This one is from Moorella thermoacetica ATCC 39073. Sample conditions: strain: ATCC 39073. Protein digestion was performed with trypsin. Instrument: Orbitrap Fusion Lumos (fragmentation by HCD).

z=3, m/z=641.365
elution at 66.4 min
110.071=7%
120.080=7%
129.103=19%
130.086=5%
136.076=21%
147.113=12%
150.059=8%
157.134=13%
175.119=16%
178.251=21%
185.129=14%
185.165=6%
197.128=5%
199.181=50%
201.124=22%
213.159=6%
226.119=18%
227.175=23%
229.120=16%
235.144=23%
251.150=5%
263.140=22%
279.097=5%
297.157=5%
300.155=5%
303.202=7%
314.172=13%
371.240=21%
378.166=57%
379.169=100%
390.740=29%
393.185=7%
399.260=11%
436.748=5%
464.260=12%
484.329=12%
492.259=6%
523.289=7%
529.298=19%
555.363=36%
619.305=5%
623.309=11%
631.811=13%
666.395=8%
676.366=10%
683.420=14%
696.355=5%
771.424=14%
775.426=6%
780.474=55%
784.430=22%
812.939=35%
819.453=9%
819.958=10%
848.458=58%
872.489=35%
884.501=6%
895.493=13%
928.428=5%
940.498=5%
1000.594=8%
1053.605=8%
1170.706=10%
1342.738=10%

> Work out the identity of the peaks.
y1 +K = 147.113 | y3 +GV = 303.202 | y5 +PE = 529.298 | y6 +F = 676.366 | y8 +PV = 872.489 | y8++ = 436.748 | y13 = 1342.738 | y15++ +PQ = 784.430 | y16++ +G = 812.939 | y17++ +A = 848.458 | b2 +LL = 227.175 | y1-H2O = 129.103 | y1-NH3 = 130.086 | a2 = 199.181 | AGP internal = 226.119 | imm(F) = 120.080

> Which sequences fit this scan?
{"LLAGPQGDGLKPVFPEGVK": 0.99}

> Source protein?
Spore germination protein-like protein (Moth_2506, Q2RFK1), residues 84 to 102; it is shared, with other genes numbering 2.

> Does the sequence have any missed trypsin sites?
There are none.

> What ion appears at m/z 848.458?
The annotation at m/z 848.458 is y17++, which stands for the last 17 residues (AGPQGDGLKPVFPEGVK), charge 2+.

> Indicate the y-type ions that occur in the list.
y1, y3, y5, y6, y8, y13, y15, y16 and y17.